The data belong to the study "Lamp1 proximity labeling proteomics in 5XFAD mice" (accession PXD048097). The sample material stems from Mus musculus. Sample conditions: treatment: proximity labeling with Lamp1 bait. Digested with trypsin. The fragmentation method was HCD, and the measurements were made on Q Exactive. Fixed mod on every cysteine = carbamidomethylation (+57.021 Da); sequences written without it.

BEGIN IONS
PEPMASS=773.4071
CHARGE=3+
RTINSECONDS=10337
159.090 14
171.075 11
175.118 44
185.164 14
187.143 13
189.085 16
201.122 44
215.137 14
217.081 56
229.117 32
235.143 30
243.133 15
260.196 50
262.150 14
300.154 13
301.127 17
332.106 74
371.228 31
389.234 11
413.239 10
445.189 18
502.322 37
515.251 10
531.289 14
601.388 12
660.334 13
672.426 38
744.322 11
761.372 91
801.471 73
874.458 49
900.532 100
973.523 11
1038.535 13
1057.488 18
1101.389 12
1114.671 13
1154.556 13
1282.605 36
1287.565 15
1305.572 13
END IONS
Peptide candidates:
- TDDLVYHNVM(+15.99)TLVEAVLELK	90%
PTMs: oxidation on M10
Molecular formula: C103H168N24O34S
Mass error: +5.1 ppm
Matched intensity: 65%
Protein: Protein-tyrosine kinase 2-beta (Ptk2b, Q9QVP9)
Protein positions: 876-895
Neutral mass: 2317.199 Da
Stretches of unproven order: T1-D2, V5-V9, L19-K20
Peak assignments: y2 +LK (260.196); y3 +E (389.234); y4 +L (502.322); y5 +V (601.388); y6 +A (672.426); y7 +E (801.471); y8 +V (900.532); y10 +TL (1114.671); b2 +TD (217.081); b3 +D (332.106); b4 +L (445.189); b9 (1057.488); b11 +M(+15.99)T (1305.572); y3-H2O (371.228); b11-H2O (1287.565); a2 (189.085); internal-TL-CO (187.143); internal-DL-CO (201.122); internal-TL (215.137); internal-DL (229.117); internal-LE (243.133); internal-VEA (300.154); internal-YH (301.127); internal-LVEA (413.239)